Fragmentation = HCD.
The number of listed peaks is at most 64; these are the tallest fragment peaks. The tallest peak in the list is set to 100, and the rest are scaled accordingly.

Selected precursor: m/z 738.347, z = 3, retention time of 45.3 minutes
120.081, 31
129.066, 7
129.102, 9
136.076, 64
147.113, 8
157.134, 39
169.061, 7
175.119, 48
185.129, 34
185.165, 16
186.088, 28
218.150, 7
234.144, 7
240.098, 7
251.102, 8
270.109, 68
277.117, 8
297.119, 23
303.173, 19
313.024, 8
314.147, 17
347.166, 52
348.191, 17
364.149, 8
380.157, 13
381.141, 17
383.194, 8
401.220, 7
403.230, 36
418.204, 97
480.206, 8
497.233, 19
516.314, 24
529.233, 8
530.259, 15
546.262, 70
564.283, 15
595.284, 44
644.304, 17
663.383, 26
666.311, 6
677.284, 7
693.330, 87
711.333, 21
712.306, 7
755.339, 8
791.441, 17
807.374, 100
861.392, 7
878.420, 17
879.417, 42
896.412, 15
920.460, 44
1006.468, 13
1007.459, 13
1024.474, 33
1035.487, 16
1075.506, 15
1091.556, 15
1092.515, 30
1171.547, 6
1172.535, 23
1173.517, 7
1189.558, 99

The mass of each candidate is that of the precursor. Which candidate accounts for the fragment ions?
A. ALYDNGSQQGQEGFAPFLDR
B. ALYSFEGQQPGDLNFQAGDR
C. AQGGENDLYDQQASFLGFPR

Option B, ALYSFEGQQPGDLNFQAGDR. Tally of matched b and y ions: 4 for A, 16 for B and 3 for C.

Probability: 0.99
Peaks accounted for: 175.119 [y1+], 347.166 [y3+], 418.204 [y4+], 546.262 [y5+], 693.330 [y6+], 807.374 [y7+], 920.460 [y8+], 1035.487 [y9+], 1092.515 [y10+], 1189.558 [y11+], 595.284 [y11++], 185.129 [b2+], 348.191 [b3+], 711.333 [b6+], 896.412 [b8+], 1024.474 [b9+], 529.233 [y5-NH3+], 1171.547 [y11-H2O+], 1172.535 [y11-NH3+], 564.283 [b5-H2O+], 1006.468 [b9-H2O+], 157.134 [a2+], 129.066 [int AG], 186.088 [int GQ], 251.102 [int YS], 270.109 [int PGD], 277.117 [int FE], 314.147 [int GQQ], 364.149 [int SFE], 383.194 [int PGDL], 497.233 [int PGDLN], 644.304 [int PGDLNF], 120.081 [imm F], 136.076 [imm Y]